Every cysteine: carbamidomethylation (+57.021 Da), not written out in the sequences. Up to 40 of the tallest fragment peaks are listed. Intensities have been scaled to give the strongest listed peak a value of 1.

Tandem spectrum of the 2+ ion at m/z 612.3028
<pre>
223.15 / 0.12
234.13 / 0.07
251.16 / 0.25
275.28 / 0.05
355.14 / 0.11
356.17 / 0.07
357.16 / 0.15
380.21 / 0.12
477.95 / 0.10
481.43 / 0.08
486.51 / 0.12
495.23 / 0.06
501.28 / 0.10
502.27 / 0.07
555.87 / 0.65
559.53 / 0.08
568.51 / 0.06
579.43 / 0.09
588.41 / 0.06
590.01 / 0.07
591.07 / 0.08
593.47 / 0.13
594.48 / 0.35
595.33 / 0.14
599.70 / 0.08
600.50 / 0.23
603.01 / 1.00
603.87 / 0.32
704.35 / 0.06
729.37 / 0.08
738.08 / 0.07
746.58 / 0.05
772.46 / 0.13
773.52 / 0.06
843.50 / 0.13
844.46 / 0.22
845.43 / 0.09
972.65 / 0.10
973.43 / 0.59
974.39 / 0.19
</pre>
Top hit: IHEDENPTLR (99%)
Modified residues: none | Calculated mass: 1222.5942 Da | Explained intensity: 56% | Backbone bonds with an ion: 5 of 9 | Source protein: Phospholipase A2 (A0A8W8ITQ8) | Location: 141-150 | Organism: Magallana gigas | Precursor neutral mass: 1222.591 Da
Ion assignments:
<pre>
223.15 / 0.12 a2
234.13 / 0.07 b2-NH3
251.16 / 0.25 b2
275.28 / 0.05 ?
355.14 / 0.11 ?
356.17 / 0.07 ?
357.16 / 0.15 ?
380.21 / 0.12 b3
477.95 / 0.10 ?
481.43 / 0.08 ?
486.51 / 0.12 ?
495.23 / 0.06 b4
501.28 / 0.10 ?
502.27 / 0.07 ?
555.87 / 0.65 y9++
559.53 / 0.08 ?
568.51 / 0.06 ?
579.43 / 0.09 ?
588.41 / 0.06 ?
590.01 / 0.07 ?
591.07 / 0.08 ?
593.47 / 0.13 ?
594.48 / 0.35 ?
595.33 / 0.14 ?
599.70 / 0.08 ?
600.50 / 0.23 y5
603.01 / 1.00 prec-H2O++
603.87 / 0.32 ?
704.35 / 0.06 ?
729.37 / 0.08 y6
738.08 / 0.07 ?
746.58 / 0.05 ?
772.46 / 0.13 ?
773.52 / 0.06 ?
843.50 / 0.13 ?
844.46 / 0.22 y7
845.43 / 0.09 y7 isotope
972.65 / 0.10 ?
973.43 / 0.59 y8
974.39 / 0.19 y8 isotope
</pre>

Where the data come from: Source species: Magallana gigas. Sample details: material: gill mitochondria; extract: phosphoprotein-enriched mitochondrial proteins. Proteins were digested with trypsin. Expect fragment mass errors of up to 0.5 m/z.